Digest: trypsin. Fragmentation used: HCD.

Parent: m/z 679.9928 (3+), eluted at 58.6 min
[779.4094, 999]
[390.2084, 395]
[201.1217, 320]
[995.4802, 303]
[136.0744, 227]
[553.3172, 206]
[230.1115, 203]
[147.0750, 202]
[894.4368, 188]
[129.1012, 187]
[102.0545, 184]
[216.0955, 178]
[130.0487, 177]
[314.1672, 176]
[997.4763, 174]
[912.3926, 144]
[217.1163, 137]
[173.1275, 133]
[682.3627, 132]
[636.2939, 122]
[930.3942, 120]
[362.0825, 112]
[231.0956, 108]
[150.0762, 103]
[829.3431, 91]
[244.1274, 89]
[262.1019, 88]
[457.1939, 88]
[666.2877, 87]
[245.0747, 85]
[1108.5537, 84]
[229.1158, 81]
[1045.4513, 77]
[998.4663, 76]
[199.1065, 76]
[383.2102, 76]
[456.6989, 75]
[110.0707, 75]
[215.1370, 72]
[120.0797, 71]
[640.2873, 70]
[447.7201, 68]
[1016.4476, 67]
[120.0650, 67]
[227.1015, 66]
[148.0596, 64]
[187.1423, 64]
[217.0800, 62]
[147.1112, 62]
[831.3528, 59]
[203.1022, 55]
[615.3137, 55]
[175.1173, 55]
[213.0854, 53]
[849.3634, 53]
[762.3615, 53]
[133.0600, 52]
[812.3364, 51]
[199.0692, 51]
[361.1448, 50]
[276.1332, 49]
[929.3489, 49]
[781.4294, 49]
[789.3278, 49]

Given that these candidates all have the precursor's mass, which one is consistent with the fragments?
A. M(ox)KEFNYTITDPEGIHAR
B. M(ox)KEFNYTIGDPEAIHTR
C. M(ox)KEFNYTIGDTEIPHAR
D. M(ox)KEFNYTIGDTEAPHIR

Candidate A. Ion types: b and y; matched: 14 for A, 7 for B, 8 for C and 7 for D.

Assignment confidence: secure
Labelled peaks: 175.1173 [y1+ +R] | 383.2102 [y3+ +HA] | 553.3172 [y5+ +GI] | 682.3627 [y6+ +E] | 779.4094 [y7+ +P] | 390.2084 [y7++] | 894.4368 [y8+ +D] | 447.7201 [y8++] | 995.4802 [y9+ +T] | 1108.5537 [y10+ +I] | 276.1332 [b2+ +M(ox)K] | 666.2877 [b5+ +EFN] | 829.3431 [b6+ +Y] | 930.3942 [b7+ +T] | 912.3926 [b7-H2O+] | 456.6989 [b7-H2O++] | 457.1939 [b7-NH3++] | 187.1423 [int. TI-CO] | 199.0692 [int. TD-H2O] | 199.1065 [int. PE-CO] | 213.0854 [int. DP] | 215.1370 [int. TI] | 217.0800 [int. TD] | 227.1015 [int. PE] | 102.0545 [imm. E] | 110.0707 [imm. H] | 120.0797 [imm. F] | 136.0744 [imm. Y]